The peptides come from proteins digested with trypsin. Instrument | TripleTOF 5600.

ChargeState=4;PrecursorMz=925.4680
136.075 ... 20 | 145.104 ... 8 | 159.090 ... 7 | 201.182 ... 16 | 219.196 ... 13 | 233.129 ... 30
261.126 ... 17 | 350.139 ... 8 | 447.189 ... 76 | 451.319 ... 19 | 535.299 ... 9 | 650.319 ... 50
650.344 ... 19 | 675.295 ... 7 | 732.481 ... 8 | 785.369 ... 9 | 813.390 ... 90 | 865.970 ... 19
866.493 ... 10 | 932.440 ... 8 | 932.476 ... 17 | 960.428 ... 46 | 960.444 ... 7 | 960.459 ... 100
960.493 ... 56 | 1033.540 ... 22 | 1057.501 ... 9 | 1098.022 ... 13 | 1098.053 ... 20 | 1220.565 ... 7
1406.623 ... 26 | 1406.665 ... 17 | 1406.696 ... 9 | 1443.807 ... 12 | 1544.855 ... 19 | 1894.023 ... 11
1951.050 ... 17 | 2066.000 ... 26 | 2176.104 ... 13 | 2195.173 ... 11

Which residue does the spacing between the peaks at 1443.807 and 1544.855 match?
For a gap of 101.048, the match is threonine (T), with residue mass 101.048.

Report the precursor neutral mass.
Multiplying (m/z − 1.00728) by 4 gives a neutral mass of 3697.843 Da.

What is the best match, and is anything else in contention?
1. [+304.2054]-TEDYFPYADVENGYWTGYFTSRPAIK[+304.2054], probability 99%

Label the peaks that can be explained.
- 451.319: y1
- 732.481: y4
- 1443.807: y10
- 1544.855: y11
- 865.970: y12++
- 1894.023: y13
- 1951.050: y14
- 535.299: b2
- 650.319: b3
- 813.390: b4
- 960.459: b5
- 1057.501: b6
- 1220.565: b7
- 1406.623: b9
- 2176.104: y16-H2O
- 675.295: int(PYADVE)
- 136.075: imm Y
- 159.090: imm W

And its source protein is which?
Alpha-mannosidase (Ahy_B08g089041, A0A444XWI3), residues 392 to 417 (other genes whose proteins hold it: 1).

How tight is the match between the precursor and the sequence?
Theoretical m/z 925.4620; mass error +6.4 ppm.

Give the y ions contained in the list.
y1, y4, y10, y11, y12, y13 and y14.